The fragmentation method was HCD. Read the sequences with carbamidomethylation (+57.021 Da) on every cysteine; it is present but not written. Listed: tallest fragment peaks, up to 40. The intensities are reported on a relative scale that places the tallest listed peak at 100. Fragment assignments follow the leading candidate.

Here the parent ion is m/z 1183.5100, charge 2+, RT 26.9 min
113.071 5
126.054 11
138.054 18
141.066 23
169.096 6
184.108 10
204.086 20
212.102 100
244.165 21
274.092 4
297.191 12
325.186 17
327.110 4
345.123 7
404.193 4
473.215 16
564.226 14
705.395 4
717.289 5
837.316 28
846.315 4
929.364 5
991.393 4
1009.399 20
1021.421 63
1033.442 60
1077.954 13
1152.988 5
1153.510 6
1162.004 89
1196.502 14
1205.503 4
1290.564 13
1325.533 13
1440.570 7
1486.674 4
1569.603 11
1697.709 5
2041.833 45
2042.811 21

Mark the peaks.
b2 = 212.102 | y17++ = 1021.421 | y9 = 1033.442 | y17 = 2041.833 | y7 = 837.316 | b1 = 141.066 | y2 = 244.165 | b3 = 325.186 | int PSCK = 473.215 | y4 = 564.226 | y10 = 1196.502 | y18++ = 1077.954 | y11 = 1325.533 | a3 = 297.191 | y13 = 1569.603 | a2 = 184.108 | y12 = 1440.570 | int PSC = 345.123 | int PSCKED = 717.289 | y15++ = 929.364 | y14 = 1697.709 | a1 = 113.071 | y3 = 404.193 | int PSC-H2O = 327.110

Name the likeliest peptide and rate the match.
[Carbamyl]-PALPSCKEDEYPVGSECCPK (high)

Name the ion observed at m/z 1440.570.
Peak m/z 1440.570 -> y12: the last 12 residues (DEYPVGSECCPK), charge 1+.

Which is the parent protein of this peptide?
Tumor necrosis factor receptor superfamily member 14 (TNFRSF14, Q92956), residues 37 to 56.

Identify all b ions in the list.
b1, b2 and b3.